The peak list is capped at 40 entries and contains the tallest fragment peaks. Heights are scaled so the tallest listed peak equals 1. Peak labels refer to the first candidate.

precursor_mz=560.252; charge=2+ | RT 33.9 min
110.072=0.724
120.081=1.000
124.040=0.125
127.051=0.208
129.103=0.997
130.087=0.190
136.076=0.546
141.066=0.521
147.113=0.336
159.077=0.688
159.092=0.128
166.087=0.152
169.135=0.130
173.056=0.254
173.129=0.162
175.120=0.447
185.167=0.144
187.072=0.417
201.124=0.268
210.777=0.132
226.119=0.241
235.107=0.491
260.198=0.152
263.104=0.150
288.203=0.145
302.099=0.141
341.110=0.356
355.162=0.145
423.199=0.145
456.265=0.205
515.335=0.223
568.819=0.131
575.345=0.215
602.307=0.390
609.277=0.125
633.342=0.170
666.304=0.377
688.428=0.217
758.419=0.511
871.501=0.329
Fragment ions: 175.120 y1 +R, 423.199 y3 +M[Oxidation]T, 609.277 y4 +W, 666.304 y5 +G, 341.110 b4, 602.307 y5-CH4SO, 141.066 a2, 159.092 Imm-W
Candidate peptides: {"[Gln->pyro-Glu]-QGGDLGWM[Oxidation]TR": "99%"}
Intensity explained: 20%
Bond coverage: 5 of 9
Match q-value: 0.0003
Taxon: Homo sapiens
Precursor neutral mass: 1118.489 Da
Stretches of unproven order: Q1-D4, M8-T9

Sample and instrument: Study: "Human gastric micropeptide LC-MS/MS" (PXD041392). The sample material stems from Homo sapiens. The protein sample was treated with trypsin for digestion. Spectra were recorded on Orbitrap Fusion Lumos using HCD fragmentation.